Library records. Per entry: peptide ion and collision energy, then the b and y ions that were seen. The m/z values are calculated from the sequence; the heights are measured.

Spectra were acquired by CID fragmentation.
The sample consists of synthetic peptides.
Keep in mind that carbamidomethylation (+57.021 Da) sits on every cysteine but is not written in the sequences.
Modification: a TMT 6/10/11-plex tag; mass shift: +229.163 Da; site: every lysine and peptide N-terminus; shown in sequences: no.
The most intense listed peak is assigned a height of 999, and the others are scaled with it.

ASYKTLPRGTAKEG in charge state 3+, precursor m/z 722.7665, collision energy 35
281.67 <51> <y3++>; 301.21 <179> <b1>; 367.72 <26> <y5++>; 388.24 <128> <b2>; 454.78 <205> <b4++>; 474.28 <26> <y7++>; 505.31 <692> <b5++>; 522.80 <384> <y8++>;
551.30 <128> <b3>; 561.85 <769> <b6++>; 562.34 <538> <y3>; 579.35 <333> <y9++>; 610.38 <51> <b7++>; 629.87 <231> <y10++>; 633.38 <231> <y4>; 688.43 <794> <b8++>;
734.42 <128> <y5>; 767.46 <77> <b10++>; 791.45 <692> <y6>; 802.98 <128> <b11++>; 808.50 <231> <y11++>; 890.03 <282> <y12++>; 908.56 <205> <b4>; 933.55 <999> <y13++>;
947.55 <103> <y7>; 981.61 <128> <b12++>; 1009.61 <205> <b5>; 1044.60 <179> <y8>; 1122.69 <333> <b6>; 1157.68 <51> <y9>; 1219.75 <26> <b7>; 1258.73 <51> <y10>

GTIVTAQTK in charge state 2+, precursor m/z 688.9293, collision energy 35
287.19 <114> <b1>; 376.28 <428> <y1>; 388.24 <342> <b2>; 389.24 <57> <y5++>; 477.32 <371> <y2>; 501.32 <714> <b3>; 600.39 <742> <b4>; 605.38 <342> <y3>;
676.42 <428> <y4>; 701.44 <285> <b5>; 772.48 <285> <b6>; 777.47 <999> <y5>; 876.54 <685> <y6>; 900.54 <285> <b7>; 989.62 <257> <y7>; 1001.58 <171> <b8>;
1090.67 <143> <y8>

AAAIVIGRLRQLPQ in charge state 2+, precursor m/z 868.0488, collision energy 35
301.21 <146> <b1>; 357.21 <24> <y3>; 372.24 <195> <b2>; 443.28 <317> <b3>; 491.32 <24> <b8++>; 547.87 <24> <b9++>; 556.37 <414> <b4>; 625.92 <439> <b10++>;
641.37 <97> <y5>; 646.91 <49> <y11++>; 655.43 <414> <b5>; 682.43 <97> <y12++>; 689.95 <195> <b11++>; 717.95 <49> <y13++>; 746.49 <585> <b12++>; 754.46 <244> <y6>;
768.52 <268> <b6>; 795.01 <999> <b13++>; 825.54 <73> <b7>; 910.56 <24> <y7>; 967.58 <97> <y8>; 981.64 <97> <b8>; 1080.66 <49> <y9>; 1094.72 <49> <b9>;
1179.73 <97> <y10>; 1250.83 <73> <b10>; 1292.82 <49> <y11>; 1363.85 <24> <y12>; 1434.89 <24> <y13>

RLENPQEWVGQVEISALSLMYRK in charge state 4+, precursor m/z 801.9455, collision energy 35
371.72 <30> <b4++>; 376.28 <80> <y1>; 433.25 <10> <y9+++>; 470.29 <40> <y5++>; 484.28 <100> <b6++>; 499.36 <10> <b2>; 513.80 <30> <y6++>; 532.38 <20> <y2>;
546.99 <10> <y12+++>; 548.80 <360> <b7++>; 589.67 <40> <y13+++>; 605.86 <50> <y8++>; 608.68 <10> <y14+++>; 628.40 <110> <b3>; 641.84 <440> <b8++>; 649.38 <140> <y9++>;
695.44 <30> <y3>; 703.73 <30> <y16+++>; 705.92 <170> <y10++>; 719.89 <140> <b10++>; 742.44 <70> <b4>; 746.74 <30> <y17+++>; 770.44 <380> <y11++>; 783.91 <190> <b11++>;
789.43 <60> <y18+++>; 819.98 <150> <y12++>; 821.78 <30> <y19+++>; 826.48 <40> <y4>; 833.45 <130> <b12++>; 839.49 <20> <b5>; 859.79 <20> <y20+++>; 884.01 <80> <y13++>;
912.52 <999> <y14++>; 939.56 <30> <y5>; 940.50 <20> <y22+++>; 943.84 <30> <b22+++>; 954.51 <40> <b14++>; 962.05 <270> <y15++>; 967.55 <50> <b6>; 998.03 <20> <b15++>;
1026.60 <40> <y6>; 1033.55 <20> <b16++>; 1055.09 <170> <y16++>; 1090.09 <10> <b17++>; 1096.59 <80> <b7>; 1119.61 <70> <y17++>; 1139.68 <20> <y7>; 1183.64 <10> <y18++>;
1190.15 <10> <b19++>; 1210.72 <10> <y8>; 1232.17 <20> <y19++>; 1282.67 <40> <b8>; 1289.19 <20> <y20++>; 1297.75 <10> <y9>; 1381.74 <20> <b9>; 1410.83 <10> <y10>;
1438.76 <10> <b10>

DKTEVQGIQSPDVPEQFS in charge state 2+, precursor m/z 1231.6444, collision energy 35
381.18 <20> <y3>; 510.22 <10> <y4>; 607.27 <619> <y5>; 702.46 <30> <b2>; 706.34 <160> <y6>; 729.42 <140> <b9++>; 772.94 <140> <b10++>; 803.50 <40> <b3>;
821.37 <30> <y7>; 878.98 <769> <b12++>; 918.42 <290> <y8>; 928.51 <759> <b13++>; 932.55 <160> <b4>; 977.04 <30> <b14++>; 1005.45 <130> <y9>; 1031.61 <210> <b5>;
1041.56 <170> <b15++>; 1059.55 <30> <y17++>; 1105.59 <310> <b16++>; 1133.51 <80> <y10>; 1159.67 <260> <b6>; 1179.12 <450> <b17++>; 1216.69 <60> <b7>; 1303.62 <30> <y12>;
1329.78 <450> <b8>; 1431.68 <30> <y13>; 1457.84 <509> <b9>; 1530.74 <10> <y14>; 1544.87 <500> <b10>; 1756.95 <350> <b12>; 1856.02 <999> <b13>

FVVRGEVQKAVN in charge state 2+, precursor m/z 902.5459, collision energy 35
377.24 <20> <b1>; 476.31 <30> <b2>; 572.84 <20> <b8++>; 575.38 <40> <b3>; 615.36 <20> <y9++>; 660.42 <40> <y4>; 714.43 <40> <y11++>; 731.48 <100> <b4>;
751.47 <220> <b9++>; 786.98 <579> <b10++>; 788.48 <190> <y5>; 836.52 <999> <b11++>; 887.55 <40> <y6>; 917.54 <60> <b6>; 1016.59 <20> <y7>; 1073.62 <40> <y8>;
1144.67 <40> <b8>

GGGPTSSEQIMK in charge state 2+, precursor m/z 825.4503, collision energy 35
287.19 <120> <b1>; 344.21 <130> <b2>; 376.28 <809> <y1>; 401.23 <290> <b3>; 498.29 <40> <b4>; 507.32 <959> <y2>; 599.34 <250> <b5>; 620.40 <509> <y3>;
625.34 <20> <y9++>; 686.37 <320> <b6>; 748.46 <829> <y4>; 773.40 <260> <b7>; 877.50 <310> <y5>; 902.44 <809> <b8>; 964.53 <549> <y6>; 1030.50 <999> <b9>;
1051.57 <490> <y7>; 1143.58 <829> <b10>; 1152.61 <70> <y8>; 1249.67 <380> <y9>; 1274.62 <689> <b11>; 1306.69 <240> <y10>; 1363.71 <150> <y11>